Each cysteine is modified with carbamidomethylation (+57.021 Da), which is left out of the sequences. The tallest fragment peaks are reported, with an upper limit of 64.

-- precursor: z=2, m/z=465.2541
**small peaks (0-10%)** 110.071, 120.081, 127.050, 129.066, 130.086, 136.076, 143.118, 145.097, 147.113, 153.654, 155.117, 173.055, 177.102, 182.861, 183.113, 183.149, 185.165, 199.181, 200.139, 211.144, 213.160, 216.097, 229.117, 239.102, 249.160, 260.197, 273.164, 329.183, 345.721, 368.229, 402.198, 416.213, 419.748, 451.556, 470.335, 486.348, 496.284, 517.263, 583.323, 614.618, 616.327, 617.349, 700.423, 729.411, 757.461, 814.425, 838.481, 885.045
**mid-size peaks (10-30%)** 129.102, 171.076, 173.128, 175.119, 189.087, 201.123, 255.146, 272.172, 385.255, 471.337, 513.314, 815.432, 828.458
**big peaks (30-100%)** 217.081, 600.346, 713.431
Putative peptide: TDISQLPR, probability 99%
Elemental formula: C39H68N12O14; Precursor error: -4.5 ppm; Intensity explained: 60%; Backbone bonds with an ion: 7 of 7; Protein match: Protein GVP36 (GVP36, P40531); Residues: 47-54; Order taken from the database: none
Fragment matches:
- 600.346: y(5)
- 713.431: y(6)
- 217.081: b(2)
- 513.314: y(4)
- 189.087: a(2)
- 272.172: y(2)
- 201.123: IS internal
- 828.458: y(7)
- 255.146: y(2)-NH3
- 173.128: IS-CO internal
- 385.255: y(3)
- 175.119: y(1)
- 183.113: IS-H2O internal
- 211.144: LP internal
- 183.149: LP-CO internal
- 229.117: DI internal
- 583.323: y(5)-NH3
- 216.097: SQ internal
- 329.183: ISQ internal
- 496.284: y(4)-NH3
- 368.229: y(3)-NH3

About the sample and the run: Biological source: Saccharomyces cerevisiae. Digestion protease: trypsin. Measured on Q Exactive HF (HCD).